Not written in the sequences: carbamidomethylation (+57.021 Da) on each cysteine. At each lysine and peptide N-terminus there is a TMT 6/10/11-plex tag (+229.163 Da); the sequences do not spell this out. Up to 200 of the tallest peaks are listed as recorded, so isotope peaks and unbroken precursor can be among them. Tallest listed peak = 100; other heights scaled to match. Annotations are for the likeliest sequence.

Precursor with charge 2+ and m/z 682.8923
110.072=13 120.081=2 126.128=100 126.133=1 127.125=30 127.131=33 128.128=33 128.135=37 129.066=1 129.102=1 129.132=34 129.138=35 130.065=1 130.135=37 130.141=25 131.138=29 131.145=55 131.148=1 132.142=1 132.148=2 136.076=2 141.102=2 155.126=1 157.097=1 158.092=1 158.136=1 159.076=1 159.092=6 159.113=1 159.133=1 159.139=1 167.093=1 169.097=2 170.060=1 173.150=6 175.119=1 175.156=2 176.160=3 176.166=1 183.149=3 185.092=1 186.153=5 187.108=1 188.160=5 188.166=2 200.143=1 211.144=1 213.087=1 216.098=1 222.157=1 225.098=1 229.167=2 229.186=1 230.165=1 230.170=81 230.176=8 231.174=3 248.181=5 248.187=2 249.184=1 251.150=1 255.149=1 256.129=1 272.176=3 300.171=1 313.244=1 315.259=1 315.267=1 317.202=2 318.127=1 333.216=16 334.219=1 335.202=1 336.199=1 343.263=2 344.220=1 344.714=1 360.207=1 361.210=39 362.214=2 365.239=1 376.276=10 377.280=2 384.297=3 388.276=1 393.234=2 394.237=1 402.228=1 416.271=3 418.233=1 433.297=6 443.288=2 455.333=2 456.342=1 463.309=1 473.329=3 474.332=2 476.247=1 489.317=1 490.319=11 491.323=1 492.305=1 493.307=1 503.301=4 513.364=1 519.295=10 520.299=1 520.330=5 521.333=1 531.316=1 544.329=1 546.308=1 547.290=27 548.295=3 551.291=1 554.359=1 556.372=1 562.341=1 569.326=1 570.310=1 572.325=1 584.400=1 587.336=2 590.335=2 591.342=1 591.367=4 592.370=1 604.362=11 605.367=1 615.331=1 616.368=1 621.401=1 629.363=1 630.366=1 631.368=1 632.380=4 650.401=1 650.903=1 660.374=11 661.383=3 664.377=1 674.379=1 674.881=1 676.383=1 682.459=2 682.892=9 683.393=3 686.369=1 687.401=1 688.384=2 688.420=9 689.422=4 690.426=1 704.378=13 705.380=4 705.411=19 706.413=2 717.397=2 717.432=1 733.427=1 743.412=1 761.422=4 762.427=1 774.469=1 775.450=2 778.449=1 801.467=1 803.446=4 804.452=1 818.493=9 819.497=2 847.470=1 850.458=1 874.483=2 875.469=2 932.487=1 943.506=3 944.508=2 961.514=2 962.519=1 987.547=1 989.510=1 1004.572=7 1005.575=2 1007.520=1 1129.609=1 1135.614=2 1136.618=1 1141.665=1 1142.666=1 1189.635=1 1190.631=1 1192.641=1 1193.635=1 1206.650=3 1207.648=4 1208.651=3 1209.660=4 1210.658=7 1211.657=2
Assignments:
376.276: y1
433.297: y2
490.319: y3
604.362: y4
705.411: y5
818.493: y6
1004.572: y7
361.210: b1
547.290: b2
660.374: b3
761.422: b4
875.469: b5
932.487: b6
989.510: b7
416.271: y2-17
587.336: y4-17
687.401: y5-18
688.384: y5-17
801.467: y6-17
987.547: y7-17
743.412: b4-18
333.216: a1
519.295: a2
632.380: a3
733.427: a4
847.470: a5
961.514: a7
674.379: precursor-17^2
682.892: precursor^2
216.098: int(TN)
272.176: int(WI-28)
300.171: int(WI)
159.092: immonium W
230.170: whole tag
126.128: reporter
126.133: reporter
127.125: reporter
127.131: reporter
128.128: reporter
128.135: reporter
129.132: reporter
129.138: reporter
130.135: reporter
130.141: reporter
131.138: reporter
131.145: reporter
131.148: reporter
132.142: reporter iso1
132.148: reporter iso1
231.174: whole tag iso1
334.219: a1 iso1
362.214: b1 iso1
377.280: y1 iso1
491.323: y3 iso1
520.299: a2 iso1
548.295: b2 iso1
605.367: y4 iso1
661.383: b3 iso1
674.881: precursor-17^2 iso1
683.393: precursor^2 iso1
706.413: y5 iso1
762.427: b4 iso1
819.497: y6 iso1
962.519: a7 iso1
1005.575: y7 iso1
Rank 1: MWITNGGK [99%]
Mods: only the fixed ones
Formula: C56[13C]8H103N13[15N]2O15S
Calculated monoisotopic mass: 1363.7688 Da
Error: +0.9 ppm
Share of listed intensity explained: 76%
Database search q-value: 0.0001
Source protein: Medium-chain specific acyl-CoA dehydrogenase, mitochondrial (ACADM, P11310)
Residues the ladder does not order: none

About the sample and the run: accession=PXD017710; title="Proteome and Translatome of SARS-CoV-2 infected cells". Taxonomy: Homo sapiens. The sample: run type: fraction series; material: cells; fraction: 8. Peptides were generated by digestion with trypsin. Data were collected with HCD fragmentation on Q Exactive HF.